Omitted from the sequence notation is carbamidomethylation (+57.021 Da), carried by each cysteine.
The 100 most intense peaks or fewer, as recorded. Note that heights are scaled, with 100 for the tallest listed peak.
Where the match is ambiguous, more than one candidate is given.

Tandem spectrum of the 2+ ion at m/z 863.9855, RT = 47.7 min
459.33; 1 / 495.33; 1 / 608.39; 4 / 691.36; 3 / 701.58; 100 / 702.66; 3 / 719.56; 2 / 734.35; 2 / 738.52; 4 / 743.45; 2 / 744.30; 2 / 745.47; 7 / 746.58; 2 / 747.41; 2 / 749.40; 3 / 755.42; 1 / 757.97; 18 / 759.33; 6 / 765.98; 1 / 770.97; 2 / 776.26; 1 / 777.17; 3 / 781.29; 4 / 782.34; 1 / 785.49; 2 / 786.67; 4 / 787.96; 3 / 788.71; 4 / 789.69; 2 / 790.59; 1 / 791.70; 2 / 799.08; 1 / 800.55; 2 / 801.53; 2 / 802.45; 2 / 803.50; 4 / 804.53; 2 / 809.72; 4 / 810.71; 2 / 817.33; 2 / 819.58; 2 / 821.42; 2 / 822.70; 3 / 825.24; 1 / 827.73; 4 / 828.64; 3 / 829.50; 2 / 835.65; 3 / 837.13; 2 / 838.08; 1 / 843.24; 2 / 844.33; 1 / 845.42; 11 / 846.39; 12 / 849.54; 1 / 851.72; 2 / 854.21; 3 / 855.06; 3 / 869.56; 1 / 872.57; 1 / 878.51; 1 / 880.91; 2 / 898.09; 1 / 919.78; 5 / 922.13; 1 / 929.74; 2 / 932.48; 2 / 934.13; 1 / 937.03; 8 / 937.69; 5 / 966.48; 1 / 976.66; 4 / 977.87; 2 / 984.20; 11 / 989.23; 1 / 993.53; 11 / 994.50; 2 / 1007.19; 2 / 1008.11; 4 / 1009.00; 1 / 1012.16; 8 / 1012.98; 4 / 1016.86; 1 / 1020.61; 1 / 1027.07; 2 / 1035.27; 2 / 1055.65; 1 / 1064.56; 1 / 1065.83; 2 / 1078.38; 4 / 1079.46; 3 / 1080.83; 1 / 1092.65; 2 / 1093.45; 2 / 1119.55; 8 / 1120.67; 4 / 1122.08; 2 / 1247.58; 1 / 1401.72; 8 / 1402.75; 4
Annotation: 749.40 y7, 1119.55 y10 +PSW, 1401.72 y14, 701.58 y14 2+, 757.97 y15 2+ +I, 608.39 b7, 1120.67 y10 13C, 1402.75 y14 13C
Shortlist:
  LVIPGGAPSWTGLGFVR | fairly high
Bond coverage: 4 of 16
Measured neutral mass: 1725.956 Da

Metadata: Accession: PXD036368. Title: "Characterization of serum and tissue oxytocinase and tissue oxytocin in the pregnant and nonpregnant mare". The sample analysed here came from Equus caballus. Cleaved with trypsin. Acquired on Orbitrap Fusion. Fragments were measured at unit resolution, so match them within 0.5 m/z.